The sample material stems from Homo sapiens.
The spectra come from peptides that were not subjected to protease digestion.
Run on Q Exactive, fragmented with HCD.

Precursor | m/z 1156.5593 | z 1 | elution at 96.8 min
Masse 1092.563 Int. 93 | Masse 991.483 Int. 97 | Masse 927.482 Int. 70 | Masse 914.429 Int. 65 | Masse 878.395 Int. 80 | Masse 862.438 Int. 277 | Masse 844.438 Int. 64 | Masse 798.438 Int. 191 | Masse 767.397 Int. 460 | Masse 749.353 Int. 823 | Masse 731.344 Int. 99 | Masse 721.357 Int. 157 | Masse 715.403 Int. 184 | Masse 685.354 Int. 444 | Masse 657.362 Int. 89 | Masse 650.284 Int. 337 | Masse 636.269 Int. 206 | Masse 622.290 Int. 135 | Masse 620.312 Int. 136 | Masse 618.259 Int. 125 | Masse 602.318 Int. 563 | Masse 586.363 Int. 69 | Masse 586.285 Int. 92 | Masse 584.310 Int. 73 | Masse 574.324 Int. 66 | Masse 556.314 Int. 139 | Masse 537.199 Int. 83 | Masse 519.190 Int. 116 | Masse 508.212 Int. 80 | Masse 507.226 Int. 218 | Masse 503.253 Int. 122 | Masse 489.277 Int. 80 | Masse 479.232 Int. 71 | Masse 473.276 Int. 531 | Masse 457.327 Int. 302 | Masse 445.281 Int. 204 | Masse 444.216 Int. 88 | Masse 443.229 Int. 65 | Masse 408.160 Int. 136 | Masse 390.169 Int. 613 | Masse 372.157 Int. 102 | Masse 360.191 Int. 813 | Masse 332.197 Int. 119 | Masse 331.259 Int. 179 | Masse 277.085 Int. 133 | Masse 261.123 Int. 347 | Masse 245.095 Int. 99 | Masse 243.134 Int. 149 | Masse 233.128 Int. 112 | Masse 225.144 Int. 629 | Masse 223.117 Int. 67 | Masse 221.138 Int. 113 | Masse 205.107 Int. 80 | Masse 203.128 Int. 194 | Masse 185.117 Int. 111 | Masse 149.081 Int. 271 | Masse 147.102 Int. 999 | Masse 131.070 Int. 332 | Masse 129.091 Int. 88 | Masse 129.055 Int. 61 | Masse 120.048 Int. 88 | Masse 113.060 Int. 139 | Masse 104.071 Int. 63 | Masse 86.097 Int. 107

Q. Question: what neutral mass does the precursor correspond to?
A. It comes to 1155.552 Da, via (m/z − 1.00728) × 1.

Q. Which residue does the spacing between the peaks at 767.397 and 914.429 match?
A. Measured gap 147.032 versus residue mass 147.035: a match to methionine (M) with oxidation.

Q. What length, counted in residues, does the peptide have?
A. It has 9 residues.

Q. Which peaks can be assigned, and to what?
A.
* 749.353 = b6
* 360.191 = int. PYV
* 390.169 = b3
* 602.318 = int. PYVIE
* 473.276 = int. PYVI
* 767.397 = y6
* 685.354 = b6-CH4SO
* 650.284 = b5
* 862.438 = b7
* 507.226 = int. M[+15.9949]PYV
* 798.438 = b7-CH4SO
* 721.357 = a6
* 243.134 = b2
* 408.160 = int. M[+15.9949]PY
* 622.290 = a5
* 86.097 = imm L/I
* 731.344 = b6-H2O
* 991.483 = b8
* 1092.563 = p-CH4SO
* 586.285 = b5-CH4SO
* 537.199 = int. EM[+15.9949]PY
* 927.482 = b8-CH4SO
* 914.429 = y7

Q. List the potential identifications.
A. IEM[+15.9949]PYVIEF
Conf.: confident

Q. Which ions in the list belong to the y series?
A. y6 and y7.